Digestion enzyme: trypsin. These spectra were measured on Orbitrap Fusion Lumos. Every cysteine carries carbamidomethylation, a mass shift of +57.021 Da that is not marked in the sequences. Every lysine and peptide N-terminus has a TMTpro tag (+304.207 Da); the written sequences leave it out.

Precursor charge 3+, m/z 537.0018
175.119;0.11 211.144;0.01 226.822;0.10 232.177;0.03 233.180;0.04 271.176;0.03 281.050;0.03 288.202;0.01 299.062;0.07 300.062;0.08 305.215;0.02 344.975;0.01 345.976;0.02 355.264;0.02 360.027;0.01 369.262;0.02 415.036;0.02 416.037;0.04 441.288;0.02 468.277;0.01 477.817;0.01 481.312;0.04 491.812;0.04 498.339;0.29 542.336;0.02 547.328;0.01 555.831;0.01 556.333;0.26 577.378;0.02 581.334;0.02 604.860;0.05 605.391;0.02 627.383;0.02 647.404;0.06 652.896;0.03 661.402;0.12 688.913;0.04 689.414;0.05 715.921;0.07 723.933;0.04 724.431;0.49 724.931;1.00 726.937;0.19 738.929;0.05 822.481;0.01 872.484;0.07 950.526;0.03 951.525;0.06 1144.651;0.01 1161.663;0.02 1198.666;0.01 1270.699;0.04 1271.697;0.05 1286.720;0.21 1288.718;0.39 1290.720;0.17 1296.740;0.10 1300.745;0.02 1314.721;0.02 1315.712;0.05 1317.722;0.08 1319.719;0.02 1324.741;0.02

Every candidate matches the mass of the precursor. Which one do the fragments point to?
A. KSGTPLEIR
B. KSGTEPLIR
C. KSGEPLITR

Candidate B. How many b and y ions does each candidate match? 8 for A, 11 for B and 4 for C.

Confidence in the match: very strong
Peak identities:
175.119: y1
288.202: y2
498.339: y4
627.383: y5
872.484: y8
369.262: b1(2+)
441.288: b3(2+)
491.812: b4(2+)
556.333: b5(2+)
604.860: b6(2+)
661.402: b7(2+)
271.176: y2-17
481.312: y4-17
547.328: b5-18(2+)
305.215: intact tag